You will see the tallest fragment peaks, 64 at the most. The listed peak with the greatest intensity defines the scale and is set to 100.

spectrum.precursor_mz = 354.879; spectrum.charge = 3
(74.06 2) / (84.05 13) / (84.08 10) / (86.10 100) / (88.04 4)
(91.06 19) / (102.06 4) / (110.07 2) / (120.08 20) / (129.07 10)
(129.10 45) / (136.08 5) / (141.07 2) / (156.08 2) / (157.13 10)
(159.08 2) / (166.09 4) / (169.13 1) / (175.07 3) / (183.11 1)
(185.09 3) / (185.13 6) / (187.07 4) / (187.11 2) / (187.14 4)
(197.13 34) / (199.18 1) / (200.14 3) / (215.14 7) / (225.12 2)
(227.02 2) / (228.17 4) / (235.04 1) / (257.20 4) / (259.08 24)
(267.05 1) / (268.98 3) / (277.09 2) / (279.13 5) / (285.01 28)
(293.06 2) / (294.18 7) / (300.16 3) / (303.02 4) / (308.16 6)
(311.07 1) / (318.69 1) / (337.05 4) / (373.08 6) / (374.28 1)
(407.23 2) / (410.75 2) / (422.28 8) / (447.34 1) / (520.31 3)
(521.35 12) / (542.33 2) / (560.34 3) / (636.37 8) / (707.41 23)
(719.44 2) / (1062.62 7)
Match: EIIADVKKF
Certainty: 99%
PTMs: none; Calculated mass: 1061.6121 Da; Explained intensity: 46%; Backbone bonds with an ion: 7 of 8; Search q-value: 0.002; Source protein: Ran-binding protein 17 (RANBP17, Q9H2T7); Protein positions: 131-139
Ion assignments:
m/z 84.05: E-H2O immonium
m/z 84.08: K-NH3 immonium
m/z 86.10: L/I immonium
m/z 88.04: D immonium
m/z 102.06: a1+
m/z 120.08: F immonium
m/z 166.09: y1+
m/z 215.14: a2+
m/z 225.12: b2-H2O+
m/z 294.18: y2+
m/z 300.16: int IAD
m/z 318.69: y5++
m/z 410.75: y7++
m/z 422.28: y3+
m/z 521.35: y4+
m/z 636.37: y5+
m/z 707.41: y6+
m/z 1062.62: parent+

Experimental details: Origin (species): Homo sapiens. Conditions of this sample: extract: MHC class I immunoprecipitated peptides. No protease step here; the peptides were measured undigested. Run on orbitrap.